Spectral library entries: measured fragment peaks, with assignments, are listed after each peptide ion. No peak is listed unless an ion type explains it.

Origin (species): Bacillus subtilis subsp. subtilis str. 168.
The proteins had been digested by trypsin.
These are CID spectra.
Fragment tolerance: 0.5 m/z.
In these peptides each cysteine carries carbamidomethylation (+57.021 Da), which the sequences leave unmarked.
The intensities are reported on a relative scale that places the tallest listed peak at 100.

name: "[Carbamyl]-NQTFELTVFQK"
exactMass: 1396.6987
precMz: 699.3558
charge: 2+
peak_list:
- {mz: 275.2, int: 11, ann: "y2"}
- {mz: 286.2, int: 11, ann: "b2"}
- {mz: 369.3, int: 10, ann: "b3-H2O"}
- {mz: 370.2, int: 11, ann: "b3-NH3"}
- {mz: 387.2, int: 24, ann: "b3"}
- {mz: 422.3, int: 84, ann: "y3"}
- {mz: 516.4, int: 43, ann: "b4-H2O"}
- {mz: 521.3, int: 93, ann: "y4"}
- {mz: 534.3, int: 23, ann: "b4"}
- {mz: 605.4, int: 10, ann: "y5-NH3"}
- {mz: 611.9, int: 38, ann: "y10-H2O^2"}
- {mz: 620.9, int: 49, ann: "y10^2"}
- {mz: 622.4, int: 94, ann: "y5"}
- {mz: 663.4, int: 54, ann: "b5"}
- {mz: 690.5, int: 70, ann: "precursor-H2O^2"}
- {mz: 735.5, int: 48, ann: "y6"}
- {mz: 776.4, int: 45, ann: "b6"}
- {mz: 859.4, int: 24, ann: "b7-H2O"}
- {mz: 864.6, int: 100, ann: "y7"}
- {mz: 976.6, int: 16, ann: "b8"}
- {mz: 993.7, int: 8, ann: "y8-H2O"}
- {mz: 1011.7, int: 73, ann: "y8"}
- {mz: 1112.7, int: 44, ann: "y9"}
- {mz: 1123.7, int: 16, ann: "b9"}
How sure: strong

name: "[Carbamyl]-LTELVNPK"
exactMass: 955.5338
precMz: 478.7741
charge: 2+
peak_list:
- {mz: 244.2, int: 6, ann: "y2"}
- {mz: 358.2, int: 27, ann: "y3"}
- {mz: 387.2, int: 6, ann: "b3"}
- {mz: 457.3, int: 41, ann: "y4"}
- {mz: 469.8, int: 100, ann: "precursor-H2O^2"}
- {mz: 500.2, int: 13, ann: "b4"}
- {mz: 570.5, int: 6, ann: "y5"}
- {mz: 599.4, int: 30, ann: "b5"}
- {mz: 699.5, int: 6, ann: "y6"}
- {mz: 713.6, int: 3, ann: "b6"}
- {mz: 800.5, int: 10, ann: "y7"}
- {mz: 810.6, int: 3, ann: "b7"}
How sure: strong

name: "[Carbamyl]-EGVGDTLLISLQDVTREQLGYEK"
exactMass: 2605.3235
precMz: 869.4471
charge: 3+
peak_list:
- {mz: 790.0, int: 9, ann: "y13^2"}
- {mz: 828.3, int: 11, ann: "b8"}
- {mz: 833.7, int: 34, ann: "y14^2"}
- {mz: 890.2, int: 16, ann: "y15^2"}
- {mz: 946.8, int: 26, ann: "y16^2"}
- {mz: 1003.3, int: 15, ann: "y17^2"}
- {mz: 1111.0, int: 8, ann: "y19^2"}
- {mz: 1139.9, int: 100, ann: "y20^2"}
- {mz: 1218.0, int: 48, ann: "y22^2"}
How sure: strong